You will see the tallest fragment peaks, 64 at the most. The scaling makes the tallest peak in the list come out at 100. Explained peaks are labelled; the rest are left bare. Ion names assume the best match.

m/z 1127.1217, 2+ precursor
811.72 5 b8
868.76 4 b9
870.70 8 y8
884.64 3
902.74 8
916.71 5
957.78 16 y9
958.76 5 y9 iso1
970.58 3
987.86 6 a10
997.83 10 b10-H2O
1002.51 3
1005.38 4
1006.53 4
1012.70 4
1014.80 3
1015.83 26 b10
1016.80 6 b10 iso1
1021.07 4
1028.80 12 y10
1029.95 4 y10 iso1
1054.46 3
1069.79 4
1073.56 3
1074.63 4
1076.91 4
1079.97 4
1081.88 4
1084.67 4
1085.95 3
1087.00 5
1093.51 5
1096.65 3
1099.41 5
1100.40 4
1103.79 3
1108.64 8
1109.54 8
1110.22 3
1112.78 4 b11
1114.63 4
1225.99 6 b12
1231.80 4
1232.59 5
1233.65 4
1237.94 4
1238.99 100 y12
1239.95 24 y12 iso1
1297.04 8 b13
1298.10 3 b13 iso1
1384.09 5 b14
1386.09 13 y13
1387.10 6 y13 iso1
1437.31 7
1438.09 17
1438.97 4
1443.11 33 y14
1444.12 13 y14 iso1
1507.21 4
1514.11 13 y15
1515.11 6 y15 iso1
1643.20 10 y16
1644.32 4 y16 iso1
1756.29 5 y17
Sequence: LGVDIIEAGFPIASPDDLLAVK
P(correct): 90%
PTMs: none
Calculated monoisotopic mass: 2252.2304 Da
Bonds covered: 10 of 21
Observed mass: 2252.229 Da
Order not shown by the fragments: L1-I5, P15-K22

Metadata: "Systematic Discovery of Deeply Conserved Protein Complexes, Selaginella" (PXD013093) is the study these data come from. Biological source: Selaginella moellendorffii. Sample details: run type: fraction series; material: green tissue; extract: native protein extract, size exclusion chromatography; fraction: SEC fraction 23. Proteins were digested with trypsin. Instrument | Orbitrap Fusion Lumos. Low-resolution MS/MS; allow 0.5 m/z on fragment masses.